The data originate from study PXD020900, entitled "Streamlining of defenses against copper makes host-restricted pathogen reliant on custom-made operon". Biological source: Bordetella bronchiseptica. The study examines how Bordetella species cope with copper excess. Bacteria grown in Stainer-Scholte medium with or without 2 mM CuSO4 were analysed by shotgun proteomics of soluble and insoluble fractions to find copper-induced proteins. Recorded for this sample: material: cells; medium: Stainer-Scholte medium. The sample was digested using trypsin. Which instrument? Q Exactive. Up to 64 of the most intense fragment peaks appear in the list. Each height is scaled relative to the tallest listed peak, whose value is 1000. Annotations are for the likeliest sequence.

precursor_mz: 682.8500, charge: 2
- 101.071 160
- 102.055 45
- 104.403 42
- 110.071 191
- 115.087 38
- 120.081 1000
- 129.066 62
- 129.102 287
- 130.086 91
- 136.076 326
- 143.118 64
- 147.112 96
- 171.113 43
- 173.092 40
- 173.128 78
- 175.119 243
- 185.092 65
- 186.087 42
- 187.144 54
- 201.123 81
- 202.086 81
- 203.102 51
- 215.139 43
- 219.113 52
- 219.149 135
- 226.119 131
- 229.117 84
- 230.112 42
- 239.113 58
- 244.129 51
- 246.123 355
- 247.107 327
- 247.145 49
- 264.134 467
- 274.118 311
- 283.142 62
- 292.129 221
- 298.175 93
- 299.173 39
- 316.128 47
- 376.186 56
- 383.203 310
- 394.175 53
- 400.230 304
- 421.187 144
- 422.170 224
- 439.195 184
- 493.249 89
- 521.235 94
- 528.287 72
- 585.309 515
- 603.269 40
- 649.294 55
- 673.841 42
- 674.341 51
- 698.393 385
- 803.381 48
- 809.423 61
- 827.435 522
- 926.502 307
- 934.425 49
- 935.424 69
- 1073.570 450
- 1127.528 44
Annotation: 175.119 y1 +R, 400.230 y3 +PQ, 528.287 y4 +Q, 585.309 y5 +G, 698.393 y6 +I, 827.435 y7 +E, 926.502 y8 +V, 1073.570 y9 +F, 292.129 b2 +QY, 439.195 b3 +F, 383.203 y3-NH3, 809.423 y7-H2O, 274.118 b2-H2O, 421.187 b3-H2O, 422.170 b3-NH3, 521.235 b4-NH3, 649.294 b5-H2O, 101.071 a1, 264.134 a2, 673.841 precursor-H2O++, 674.341 precursor-NH3++, 143.118 internal-IG-CO, 171.113 internal-IG, 186.087 internal-GQ, 201.123 internal-VE-CO, 219.149 internal-FV-CO, 226.119 internal-QP, 229.117 internal-VE, 247.145 internal-FV, 299.173 internal-IGQ, 376.186 internal-FVE, 102.055 immonium E, 120.081 immonium F, 136.076 immonium Y
Possible sequences:
1. QYFVEIGQPQR (prob. 99%)
Modifications: none; Formula: C62H93N17O18; Monoisotopic mass: 1363.6884 Da; Precursor error: -2.2 ppm; Matched intensity: 73%; Bond coverage: 8 of 10; Protein: Aminotransferase, class III (L490_3054, A0ABR4RB71); Location: 114-124; Organism: Bordetella bronchiseptica; Measured neutral mass: 1363.685 Da